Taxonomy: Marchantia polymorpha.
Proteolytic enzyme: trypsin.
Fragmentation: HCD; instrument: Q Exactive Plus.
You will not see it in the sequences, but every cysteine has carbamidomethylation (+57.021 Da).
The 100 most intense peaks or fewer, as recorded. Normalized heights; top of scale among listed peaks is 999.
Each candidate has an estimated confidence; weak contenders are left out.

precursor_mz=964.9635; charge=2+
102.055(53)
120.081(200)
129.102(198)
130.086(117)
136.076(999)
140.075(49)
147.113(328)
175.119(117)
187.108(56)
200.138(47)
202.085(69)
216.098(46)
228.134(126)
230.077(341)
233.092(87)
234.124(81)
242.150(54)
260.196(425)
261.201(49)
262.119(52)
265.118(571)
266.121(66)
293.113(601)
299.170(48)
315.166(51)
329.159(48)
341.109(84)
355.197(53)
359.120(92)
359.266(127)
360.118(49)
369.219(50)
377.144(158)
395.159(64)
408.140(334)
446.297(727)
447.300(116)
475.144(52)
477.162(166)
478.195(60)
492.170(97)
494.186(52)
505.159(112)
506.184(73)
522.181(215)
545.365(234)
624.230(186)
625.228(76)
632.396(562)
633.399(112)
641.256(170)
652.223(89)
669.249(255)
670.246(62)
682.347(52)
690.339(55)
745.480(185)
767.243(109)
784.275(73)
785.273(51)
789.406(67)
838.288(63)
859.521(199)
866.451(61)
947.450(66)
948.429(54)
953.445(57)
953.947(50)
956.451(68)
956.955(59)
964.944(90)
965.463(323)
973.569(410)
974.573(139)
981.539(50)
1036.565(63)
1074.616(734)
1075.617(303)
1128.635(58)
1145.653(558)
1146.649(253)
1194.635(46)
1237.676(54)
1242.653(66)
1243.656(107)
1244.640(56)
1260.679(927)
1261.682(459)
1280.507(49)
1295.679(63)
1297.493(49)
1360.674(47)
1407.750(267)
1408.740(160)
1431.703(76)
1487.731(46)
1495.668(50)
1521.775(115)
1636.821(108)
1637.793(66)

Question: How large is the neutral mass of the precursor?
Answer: With 1.00728 as the proton mass, (m/z − 1.00728) × 2 = 1927.912 Da.

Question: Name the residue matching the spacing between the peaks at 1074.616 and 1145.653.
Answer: The residue matching the gap of 71.037 is alanine (A), residue mass 71.037.

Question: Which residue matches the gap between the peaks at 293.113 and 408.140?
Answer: Measured gap 115.027 versus residue mass 115.027: a match to aspartate (D).

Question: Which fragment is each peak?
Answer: y1 = 147.11, y2 = 260.20, y3 = 359.27, y4 = 446.30, y5 = 545.37, y6 = 632.40, y7 = 745.48, y8 = 859.52, y9 = 973.57, y10 = 1074.62, y11 = 1145.65, y12 = 1260.68, y13 = 1407.75, y14 = 1521.78, y15 = 1636.82, b2 = 293.11, b3 = 408.14, b4 = 522.18, b5 = 669.25, b6 = 784.28, y1-H2O = 129.10, y1-NH3 = 130.09, y11-NH3 = 1128.64, y12-H2O = 1242.65, y12-NH3 = 1243.66, b4-NH3 = 505.16, b5-NH3 = 652.22, b6-NH3 = 767.24, b7-NH3 = 838.29, b11-NH3 = 1280.51, a2 = 265.12, a4 = 494.19, a5 = 641.26, precursor-NH3^2 = 956.45, internal SV = 187.11, internal NL-CO = 200.14, internal TN = 216.10, internal NL = 228.13, internal DN = 230.08, internal NF-CO = 234.12, internal NF = 262.12, internal NLS = 315.17, internal EDN-H2O = 341.11, internal EDN = 359.12, internal DNF = 377.14, internal DNFD = 492.17, internal EDNF = 506.18, Imm-E = 102.06, Imm-F = 120.08, Imm-Y = 136.08, y2 M+1 = 261.20, a2 M+1 = 266.12, y4 M+1 = 447.30, y6 M+1 = 633.40, b5 M+1 = 670.25, b6 M+1 = 785.27, precursor-NH3^2 M+1 = 956.96, y9 M+1 = 974.57, y10 M+1 = 1075.62, y11 M+1 = 1146.65, y12 M+1 = 1261.68

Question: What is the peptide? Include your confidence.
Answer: YEDNFDATNNLSVSVLK (high)

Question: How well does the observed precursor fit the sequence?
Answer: That is an error of -2.0 ppm, since the calculated m/z is 964.9654.

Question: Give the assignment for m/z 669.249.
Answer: The peak at m/z 669.249 is b5: the first 5 residues (YEDNF), charge 1+.